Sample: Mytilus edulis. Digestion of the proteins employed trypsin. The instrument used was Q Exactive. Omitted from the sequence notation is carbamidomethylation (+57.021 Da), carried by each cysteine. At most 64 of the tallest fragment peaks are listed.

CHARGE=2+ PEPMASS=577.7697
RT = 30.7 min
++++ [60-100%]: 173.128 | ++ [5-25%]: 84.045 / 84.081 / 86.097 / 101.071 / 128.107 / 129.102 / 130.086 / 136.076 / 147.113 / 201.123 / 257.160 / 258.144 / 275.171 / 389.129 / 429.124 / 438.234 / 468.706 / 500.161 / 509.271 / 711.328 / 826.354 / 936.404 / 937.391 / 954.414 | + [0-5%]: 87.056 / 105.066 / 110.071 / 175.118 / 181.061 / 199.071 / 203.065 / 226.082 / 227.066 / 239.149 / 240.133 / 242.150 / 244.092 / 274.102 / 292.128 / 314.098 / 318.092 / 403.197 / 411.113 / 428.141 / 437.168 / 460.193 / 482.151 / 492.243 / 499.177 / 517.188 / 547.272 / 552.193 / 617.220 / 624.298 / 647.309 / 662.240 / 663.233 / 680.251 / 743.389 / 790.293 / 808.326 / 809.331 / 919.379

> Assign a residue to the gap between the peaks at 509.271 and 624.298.
It works out to 115.027, which fits aspartate (D) (residue mass 115.027).

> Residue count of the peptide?
Residue count: 10.

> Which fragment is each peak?
147.113 -> y1 +K, 275.171 -> y2 +Q, 438.234 -> y3 +Y, 509.271 -> y4 +A, 624.298 -> y5 +D, 711.328 -> y6 +S, 826.354 -> y7 +D, 954.414 -> y8 +Q, 201.123 -> b2 +SI, 129.102 -> y1-18, 130.086 -> y1-17, 257.160 -> y2-18, 258.144 -> y2-17, 492.243 -> y4-17, 809.331 -> y7-17, 936.404 -> y8-18, 937.391 -> y8-17, 468.706 -> y8-18^2, 173.128 -> a2, 203.065 -> internal DS, 242.150 -> internal IQ, 244.092 -> internal QD, 274.102 -> internal SDA, 292.128 -> internal YQ, 318.092 -> internal DSD, 389.129 -> internal DSDA, 437.168 -> internal SDAY, 84.045 -> Q-17 immonium, 84.081 -> K-17 immonium, 86.097 -> L/I immonium, 101.071 -> Q immonium, 136.076 -> Y immonium

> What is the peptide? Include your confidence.
SIQDSDAYQK 99%